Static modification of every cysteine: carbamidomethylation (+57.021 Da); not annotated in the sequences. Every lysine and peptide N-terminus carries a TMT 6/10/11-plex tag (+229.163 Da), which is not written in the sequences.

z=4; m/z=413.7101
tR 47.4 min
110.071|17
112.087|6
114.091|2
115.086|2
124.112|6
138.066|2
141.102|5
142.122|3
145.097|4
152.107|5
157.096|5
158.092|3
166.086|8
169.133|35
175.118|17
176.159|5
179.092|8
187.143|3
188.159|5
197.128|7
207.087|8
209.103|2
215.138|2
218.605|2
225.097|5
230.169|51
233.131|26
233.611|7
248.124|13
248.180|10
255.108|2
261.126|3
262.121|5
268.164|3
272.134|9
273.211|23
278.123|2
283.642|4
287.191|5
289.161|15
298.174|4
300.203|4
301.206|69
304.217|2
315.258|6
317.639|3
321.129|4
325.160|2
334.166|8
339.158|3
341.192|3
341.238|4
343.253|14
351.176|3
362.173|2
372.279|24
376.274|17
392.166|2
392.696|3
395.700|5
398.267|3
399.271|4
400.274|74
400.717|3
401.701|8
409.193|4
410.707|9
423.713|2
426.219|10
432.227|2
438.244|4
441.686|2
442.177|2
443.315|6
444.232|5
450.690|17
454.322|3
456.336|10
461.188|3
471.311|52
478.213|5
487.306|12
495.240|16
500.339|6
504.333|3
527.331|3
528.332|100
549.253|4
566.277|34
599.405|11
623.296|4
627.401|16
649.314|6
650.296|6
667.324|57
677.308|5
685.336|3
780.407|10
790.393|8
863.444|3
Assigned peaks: 528.332 -> b4, 400.274 -> b2, 301.206 -> b1, 667.324 -> y6-H3PO4, 471.311 -> b3, 230.169 -> intact tag, 566.277 -> y5-H3PO4, 233.131 -> int(M[+15.9949]I-CO), 372.279 -> a2, 273.211 -> a1, 110.071 -> H immonium, 175.118 -> y1, 495.240 -> y4-H3PO4, 627.401 -> b5, 289.161 -> y2, 248.124 -> y4-H3PO4++, 599.405 -> a5, 780.407 -> y7-H3PO4, 426.219 -> y3, 272.134 -> y2-NH3, 334.166 -> y6-H3PO4++, 197.128 -> int(IT-H2O), 443.315 -> a3, 500.339 -> a4, 112.087 -> R-NH3 immonium, 157.096 -> int(GV), 283.642 -> y5-H3PO4++, 409.193 -> y3-NH3, 187.143 -> int(IT-CO), 158.092 -> y1-NH3, 261.126 -> int(M[+15.9949]I), 215.138 -> int(IT), 362.173 -> int(M[+15.9949]IT)
Rank 1: AVAGVM[+15.9949]ITAS[+79.9663]HNR [high]
Calculated mass: 1650.8116 Da; Precursor mass error: -0.2 ppm; Matched intensity: 66%; Bond coverage: 8 of 12; Protein: Glucose 1,6-bisphosphate synthase (PGM2L1, Q6PCE3); Position in protein: 166-178; Neutral mass: 1650.811 Da; Residues the ladder does not order: M6-S10

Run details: This one is from Homo sapiens. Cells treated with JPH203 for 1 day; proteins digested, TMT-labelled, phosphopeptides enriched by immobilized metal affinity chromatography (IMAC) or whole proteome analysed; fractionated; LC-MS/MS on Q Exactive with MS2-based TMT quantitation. Protease for the digest: trypsin. Measured on Q Exactive.